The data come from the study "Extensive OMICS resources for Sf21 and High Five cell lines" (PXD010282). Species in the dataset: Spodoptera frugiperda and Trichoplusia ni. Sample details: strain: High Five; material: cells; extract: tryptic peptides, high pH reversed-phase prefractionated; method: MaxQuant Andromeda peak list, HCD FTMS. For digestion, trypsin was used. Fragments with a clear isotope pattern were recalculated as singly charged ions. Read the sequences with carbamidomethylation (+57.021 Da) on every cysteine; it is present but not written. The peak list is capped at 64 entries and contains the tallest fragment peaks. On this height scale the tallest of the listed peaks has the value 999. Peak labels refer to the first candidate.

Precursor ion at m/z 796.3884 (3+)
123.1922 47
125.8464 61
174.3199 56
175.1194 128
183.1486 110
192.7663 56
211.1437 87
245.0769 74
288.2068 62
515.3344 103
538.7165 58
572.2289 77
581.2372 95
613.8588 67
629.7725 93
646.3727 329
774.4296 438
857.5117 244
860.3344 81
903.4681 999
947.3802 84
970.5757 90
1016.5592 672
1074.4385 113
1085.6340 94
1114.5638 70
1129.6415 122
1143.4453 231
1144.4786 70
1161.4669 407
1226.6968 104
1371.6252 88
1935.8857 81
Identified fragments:
ion	m/z
y1 +R	175.1194
y2 +I	288.2068
y4 +NI	515.3344
y5 +M	646.3727
y6 +Q	774.4296
y7 +E	903.4681
y8 +L	1016.5592
y9 +L	1129.6415
y10 +P	1226.6968
y10++	613.8588
b9	1074.4385
b10 +S	1161.4669
b10++	581.2372
b11++ +P	629.7725
b12 +L	1371.6252
b10-H2O	1143.4453
b10-H2O++	572.2289
internal PL-CO	183.1486
internal PL	211.1437
internal DE	245.0769
Top hit: VDTRQDDEDSPLLEQMNIIR
Confidence: 99%
Formula: C98H163N29O38S | Theoretical neutral mass: 2386.1435 Da | Precursor mass error: -0.0 ppm | Matched intensity: 80% | Bond coverage: 10 of 19 | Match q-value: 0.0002 | Protein match: Rabenosyn-5 (LOC113508763, A0A7E5X350) | Organism: Trichoplusia ni | Order taken from the database: V1-D9, N17-I18